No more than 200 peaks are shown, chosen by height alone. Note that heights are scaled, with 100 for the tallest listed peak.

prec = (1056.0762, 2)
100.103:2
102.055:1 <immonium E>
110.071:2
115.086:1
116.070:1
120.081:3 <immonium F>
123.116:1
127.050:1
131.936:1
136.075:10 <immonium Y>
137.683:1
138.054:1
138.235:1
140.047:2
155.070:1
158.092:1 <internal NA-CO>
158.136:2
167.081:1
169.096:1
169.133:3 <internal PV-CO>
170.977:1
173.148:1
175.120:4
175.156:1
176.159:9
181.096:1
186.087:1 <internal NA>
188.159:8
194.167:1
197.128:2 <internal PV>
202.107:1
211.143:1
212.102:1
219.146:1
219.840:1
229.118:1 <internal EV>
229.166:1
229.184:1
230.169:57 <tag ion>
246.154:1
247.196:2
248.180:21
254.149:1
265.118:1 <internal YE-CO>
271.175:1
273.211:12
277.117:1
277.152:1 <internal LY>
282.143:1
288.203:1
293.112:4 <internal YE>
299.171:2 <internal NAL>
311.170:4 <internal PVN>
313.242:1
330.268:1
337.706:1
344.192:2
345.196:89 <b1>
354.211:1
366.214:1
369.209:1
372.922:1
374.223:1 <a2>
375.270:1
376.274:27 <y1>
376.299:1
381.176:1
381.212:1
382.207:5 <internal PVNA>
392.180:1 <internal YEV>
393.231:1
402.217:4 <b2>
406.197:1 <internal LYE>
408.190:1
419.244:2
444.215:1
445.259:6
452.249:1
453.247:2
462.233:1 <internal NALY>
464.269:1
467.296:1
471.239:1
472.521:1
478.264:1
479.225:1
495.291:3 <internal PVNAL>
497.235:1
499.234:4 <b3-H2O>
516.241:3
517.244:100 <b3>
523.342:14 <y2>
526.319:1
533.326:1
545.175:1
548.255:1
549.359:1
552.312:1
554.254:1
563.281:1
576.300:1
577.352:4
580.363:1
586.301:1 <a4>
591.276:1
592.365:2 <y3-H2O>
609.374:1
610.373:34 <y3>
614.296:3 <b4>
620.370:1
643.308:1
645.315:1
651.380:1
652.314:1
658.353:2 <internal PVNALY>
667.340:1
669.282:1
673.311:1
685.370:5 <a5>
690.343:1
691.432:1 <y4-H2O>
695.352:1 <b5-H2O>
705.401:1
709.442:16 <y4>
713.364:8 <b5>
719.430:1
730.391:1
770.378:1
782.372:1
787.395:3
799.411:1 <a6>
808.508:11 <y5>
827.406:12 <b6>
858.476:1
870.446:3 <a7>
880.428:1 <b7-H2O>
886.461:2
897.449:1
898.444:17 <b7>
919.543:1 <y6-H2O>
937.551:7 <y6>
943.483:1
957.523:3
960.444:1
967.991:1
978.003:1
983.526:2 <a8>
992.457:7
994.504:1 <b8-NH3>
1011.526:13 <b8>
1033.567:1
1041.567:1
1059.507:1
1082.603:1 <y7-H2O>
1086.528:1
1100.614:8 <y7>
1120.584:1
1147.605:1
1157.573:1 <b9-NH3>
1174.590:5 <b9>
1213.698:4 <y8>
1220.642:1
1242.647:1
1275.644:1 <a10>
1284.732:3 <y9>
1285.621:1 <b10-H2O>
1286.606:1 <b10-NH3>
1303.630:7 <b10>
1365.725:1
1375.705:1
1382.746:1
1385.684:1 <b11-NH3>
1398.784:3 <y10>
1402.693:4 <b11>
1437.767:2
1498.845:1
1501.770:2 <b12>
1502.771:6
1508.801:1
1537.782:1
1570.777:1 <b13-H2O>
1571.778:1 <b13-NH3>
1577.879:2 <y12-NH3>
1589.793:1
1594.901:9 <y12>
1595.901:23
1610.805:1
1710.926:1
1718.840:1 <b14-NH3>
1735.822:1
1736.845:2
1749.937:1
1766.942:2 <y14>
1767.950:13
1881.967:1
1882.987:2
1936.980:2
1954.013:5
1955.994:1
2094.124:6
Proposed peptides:
* (+229.16)-N(+0.98)GDPVNALYEVVSFK(+229.16) (confidence 0.99)
Modified residues: a TMT 6/10/11-plex tag on the N-terminus, deamidation on N1 and a TMT 6/10/11-plex tag on K15 | Formula: C91[13C]8H153N19[15N]2O29 | Backbone bonds with an ion: 14 of 14 | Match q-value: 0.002 | Protein's organism: Nematostella vectensis

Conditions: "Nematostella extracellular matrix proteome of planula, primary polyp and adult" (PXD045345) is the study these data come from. The sample derives from Nematostella vectensis. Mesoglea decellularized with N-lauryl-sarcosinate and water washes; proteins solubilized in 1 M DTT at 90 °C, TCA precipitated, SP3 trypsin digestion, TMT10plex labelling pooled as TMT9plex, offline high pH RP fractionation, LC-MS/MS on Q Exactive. Conditions of this sample: material: decellularized mesoglea (extracellular matrix). Proteins were subjected to digestion with trypsin. Spectrometer: Q Exactive.